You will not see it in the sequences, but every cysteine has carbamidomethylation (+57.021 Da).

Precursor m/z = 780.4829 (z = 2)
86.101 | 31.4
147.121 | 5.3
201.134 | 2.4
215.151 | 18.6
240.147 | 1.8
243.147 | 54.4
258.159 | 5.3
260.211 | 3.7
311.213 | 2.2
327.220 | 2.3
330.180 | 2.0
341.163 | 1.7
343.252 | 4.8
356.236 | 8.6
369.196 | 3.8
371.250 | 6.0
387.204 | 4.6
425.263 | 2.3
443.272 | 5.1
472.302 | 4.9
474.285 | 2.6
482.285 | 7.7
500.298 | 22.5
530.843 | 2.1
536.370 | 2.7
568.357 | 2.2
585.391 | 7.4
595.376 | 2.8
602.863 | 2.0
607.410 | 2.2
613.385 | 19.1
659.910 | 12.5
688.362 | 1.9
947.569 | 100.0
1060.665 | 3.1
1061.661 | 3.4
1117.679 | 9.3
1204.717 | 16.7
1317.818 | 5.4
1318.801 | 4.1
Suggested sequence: AKRSGIIIYAIGIGK (0.90)
Modified residues: none; Formula: C72H126N20O18; Theoretical neutral mass: 1558.9559 Da; Explained intensity: 51%; Cleavages seen: 4 of 14; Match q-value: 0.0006
Ions assigned:
86.101 | 31.4 ?
147.121 | 5.3 ?
201.134 | 2.4 ?
215.151 | 18.6 ?
240.147 | 1.8 ?
243.147 | 54.4 ?
258.159 | 5.3 ?
260.211 | 3.7 ?
311.213 | 2.2 ?
327.220 | 2.3 ?
330.180 | 2.0 ?
341.163 | 1.7 ?
343.252 | 4.8 ?
356.236 | 8.6 b3
369.196 | 3.8 ?
371.250 | 6.0 ?
387.204 | 4.6 ?
425.263 | 2.3 b4-H2O
443.272 | 5.1 b4
472.302 | 4.9 ?
474.285 | 2.6 ?
482.285 | 7.7 b5-H2O
500.298 | 22.5 b5
530.843 | 2.1 y10++
536.370 | 2.7 ?
568.357 | 2.2 ?
585.391 | 7.4 ?
595.376 | 2.8 b6-H2O
602.863 | 2.0 y12++
607.410 | 2.2 ?
613.385 | 19.1 b6
659.910 | 12.5 ?
688.362 | 1.9 ?
947.569 | 100.0 y9
1060.665 | 3.1 y10
1061.661 | 3.4 y10 13C
1117.679 | 9.3 y11
1204.717 | 16.7 y12
1317.818 | 5.4 ?
1318.801 | 4.1 ?

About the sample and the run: Proteins were subjected to digestion with trypsin. Tandem mass spectra were obtained by CID.